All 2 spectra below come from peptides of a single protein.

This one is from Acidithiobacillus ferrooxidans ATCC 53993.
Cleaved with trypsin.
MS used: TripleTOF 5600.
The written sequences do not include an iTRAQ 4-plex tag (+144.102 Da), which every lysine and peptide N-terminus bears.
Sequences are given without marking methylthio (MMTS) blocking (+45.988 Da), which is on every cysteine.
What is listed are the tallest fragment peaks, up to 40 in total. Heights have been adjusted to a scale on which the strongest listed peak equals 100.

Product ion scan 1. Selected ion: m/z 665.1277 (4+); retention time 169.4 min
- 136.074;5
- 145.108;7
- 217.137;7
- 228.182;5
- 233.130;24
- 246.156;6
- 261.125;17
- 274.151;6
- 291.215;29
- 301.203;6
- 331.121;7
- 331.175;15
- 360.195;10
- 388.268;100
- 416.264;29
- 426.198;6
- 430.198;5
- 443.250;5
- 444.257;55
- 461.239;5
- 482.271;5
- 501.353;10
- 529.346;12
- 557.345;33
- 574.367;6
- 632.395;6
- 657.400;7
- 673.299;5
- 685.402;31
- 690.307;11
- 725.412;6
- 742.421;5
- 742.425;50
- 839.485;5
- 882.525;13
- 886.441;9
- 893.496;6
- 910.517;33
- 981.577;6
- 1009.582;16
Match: EGLLQGPAVPYVTNDLTIMIPK
Estimated probability: 0.99
Other candidates: none
Fragment ions: imm Y at 136.074; cleaved tag at 145.108; int PY-CO at 233.130; a1 at 246.156; int PY at 261.125; b1 at 274.151; y1 at 291.215; b2 at 331.175; int VPY at 360.195; y2 at 388.268; a3 at 416.264; int VTND at 430.198; int DLTI at 443.250; b3 at 444.257; int PYVT at 461.239; y3 at 501.353; a4 at 529.346; b4 at 557.345; y4 at 632.395; b5 at 685.402; int PYVTND at 690.307; b6 at 742.421; b7 at 839.485; a8 at 882.525; b8-NH3 at 893.496; b8 at 910.517; b9 at 1009.582

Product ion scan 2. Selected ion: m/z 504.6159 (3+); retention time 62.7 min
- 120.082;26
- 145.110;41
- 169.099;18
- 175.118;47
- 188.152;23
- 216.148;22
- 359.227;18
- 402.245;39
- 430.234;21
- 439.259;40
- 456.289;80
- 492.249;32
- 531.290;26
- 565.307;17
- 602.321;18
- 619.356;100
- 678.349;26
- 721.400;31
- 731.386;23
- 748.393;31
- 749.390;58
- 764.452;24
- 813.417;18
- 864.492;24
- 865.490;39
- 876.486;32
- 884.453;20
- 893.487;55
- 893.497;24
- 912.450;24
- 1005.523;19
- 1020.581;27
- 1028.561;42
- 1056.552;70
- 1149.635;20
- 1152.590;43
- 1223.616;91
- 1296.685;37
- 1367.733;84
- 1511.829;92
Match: AFEKEYPALR
Estimated probability: 0.99
Other candidates: none
Fragment ions: imm F at 120.082; cleaved tag at 145.110; y1 at 175.118; a1 at 188.152; b1 at 216.148; int EK at 402.245; y4-NH3 at 439.259; y4 at 456.289; b3 at 492.249; int EKE at 531.290; int KEY at 565.307; y5-NH3 at 602.321; y5 at 619.356; int FEKE at 678.349; y6-NH3 at 731.386; y6 at 748.393; b4 at 764.452; b5-NH3 at 876.486; b5 at 893.497; y7 at 1020.581; a6 at 1028.561; b6 at 1056.552; y8 at 1149.635; y9 at 1296.685; prec at 1511.829

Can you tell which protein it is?
ABC transporter substrate-binding protein (DN052_12945, A0A2W1K1A2).

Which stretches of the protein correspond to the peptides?
AFEKEYPALR (102-111), EGLLQGPAVPYVTNDLTIMIPK (161-182).

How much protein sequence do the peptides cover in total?
The peptides include 32 of the 336 residues of the protein (10%).